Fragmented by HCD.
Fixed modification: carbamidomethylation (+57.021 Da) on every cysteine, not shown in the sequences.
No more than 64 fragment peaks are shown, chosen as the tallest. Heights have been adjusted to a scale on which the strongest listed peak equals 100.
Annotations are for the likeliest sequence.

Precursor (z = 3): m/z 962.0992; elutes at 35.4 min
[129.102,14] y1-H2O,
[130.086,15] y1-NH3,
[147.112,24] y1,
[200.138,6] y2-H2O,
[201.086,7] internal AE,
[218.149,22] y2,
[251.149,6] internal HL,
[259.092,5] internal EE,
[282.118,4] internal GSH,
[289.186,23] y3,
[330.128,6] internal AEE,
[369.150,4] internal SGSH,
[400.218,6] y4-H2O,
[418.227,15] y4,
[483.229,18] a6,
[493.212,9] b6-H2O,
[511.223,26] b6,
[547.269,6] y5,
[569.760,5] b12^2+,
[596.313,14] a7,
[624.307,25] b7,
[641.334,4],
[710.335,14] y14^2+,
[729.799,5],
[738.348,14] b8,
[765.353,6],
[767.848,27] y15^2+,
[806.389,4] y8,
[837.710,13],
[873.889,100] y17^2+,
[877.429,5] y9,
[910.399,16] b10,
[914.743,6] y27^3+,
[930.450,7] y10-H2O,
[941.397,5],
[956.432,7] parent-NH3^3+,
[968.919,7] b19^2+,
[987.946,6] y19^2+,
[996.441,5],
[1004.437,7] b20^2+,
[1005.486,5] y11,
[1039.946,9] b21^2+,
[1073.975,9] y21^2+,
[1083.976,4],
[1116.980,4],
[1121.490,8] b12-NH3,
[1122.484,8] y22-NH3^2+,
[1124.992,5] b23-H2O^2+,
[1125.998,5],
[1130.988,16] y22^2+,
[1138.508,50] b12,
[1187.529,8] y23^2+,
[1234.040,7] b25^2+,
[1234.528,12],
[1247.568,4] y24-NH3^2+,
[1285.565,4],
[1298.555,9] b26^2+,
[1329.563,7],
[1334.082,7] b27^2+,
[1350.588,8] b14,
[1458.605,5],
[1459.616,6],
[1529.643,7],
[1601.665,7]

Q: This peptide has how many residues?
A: Length: 29 residues.

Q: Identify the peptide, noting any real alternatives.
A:
  AASGSHLNGDLDPDDREEGAASTAEEAAK: 99%